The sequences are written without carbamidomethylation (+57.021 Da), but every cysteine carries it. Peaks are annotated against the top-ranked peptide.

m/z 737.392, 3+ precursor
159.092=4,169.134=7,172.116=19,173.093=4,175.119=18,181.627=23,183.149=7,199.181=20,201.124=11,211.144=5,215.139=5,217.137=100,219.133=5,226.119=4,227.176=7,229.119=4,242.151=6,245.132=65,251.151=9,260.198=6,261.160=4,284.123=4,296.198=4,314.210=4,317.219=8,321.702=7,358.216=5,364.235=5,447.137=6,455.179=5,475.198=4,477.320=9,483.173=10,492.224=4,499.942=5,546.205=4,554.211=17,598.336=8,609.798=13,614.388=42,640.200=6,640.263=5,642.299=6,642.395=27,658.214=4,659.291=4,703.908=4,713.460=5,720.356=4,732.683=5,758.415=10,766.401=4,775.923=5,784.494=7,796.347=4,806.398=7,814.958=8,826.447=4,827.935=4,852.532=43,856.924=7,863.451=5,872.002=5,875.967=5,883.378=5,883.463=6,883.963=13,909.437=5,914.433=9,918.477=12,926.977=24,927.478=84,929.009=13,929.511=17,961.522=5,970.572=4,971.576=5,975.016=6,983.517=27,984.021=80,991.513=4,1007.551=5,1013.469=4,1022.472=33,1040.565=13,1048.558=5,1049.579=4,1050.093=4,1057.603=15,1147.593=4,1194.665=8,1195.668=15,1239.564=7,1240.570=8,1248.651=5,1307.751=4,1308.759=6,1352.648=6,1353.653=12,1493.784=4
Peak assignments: 260.198 (y2 +LK); 317.219 (y3 +G); 614.388 (y6 +PSL); 713.460 (y7 +V); 784.494 (y8 +A); 970.572 (y9 +W); 1057.603 (y10 +S); 1194.665 (y11 +H); 1307.751 (y12 +L); 703.908 (y13(2+) +V); 883.463 (y16(2+) +S(+27.99)ED); 926.977 (y17(2+) +S); 983.517 (y18(2+) +I); 245.132 (b2 +ML); 358.216 (b3 +I); 975.016 (y18-NH3(2+)); 217.137 (a2); 296.198 (LIS-H2O internal); 314.210 (LIS internal); 447.137 (SS(+27.99)ED internal); 159.092 (imm. W); 971.576 (y9 iso1); 1308.759 (y12 iso1)
First choice: MLISS(+27.99)EDVLHSWAVPSLGLK (medium, 80%) / MLIS(+27.99)SEDVLHSWAVPSLGLK (very low, 5%) / none of these (very low, 15%)
The peaks do not settle the modification site.
From protein: Cytochrome c oxidase subunit 2 (COX2, Q8WBA9)
Protein positions: 152-171
Precursor neutral mass: 2209.154 Da

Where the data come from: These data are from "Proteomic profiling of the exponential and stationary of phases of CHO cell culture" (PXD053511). This sample is of Cricetulus griseus origin. The sample: strain: CHO-K1GS (non-antibody producing); material: cell pellet; medium: CD FortiCHO with 4 mM L-glutamine; treatment: cycloheximide before harvest; dose: 100 µg/ml for 5 min; time: 96 h (exponential phase). Enzyme used for proteolysis: trypsin. Tandem mass spectra were obtained on Orbitrap Eclipse by means of HCD fragmentation.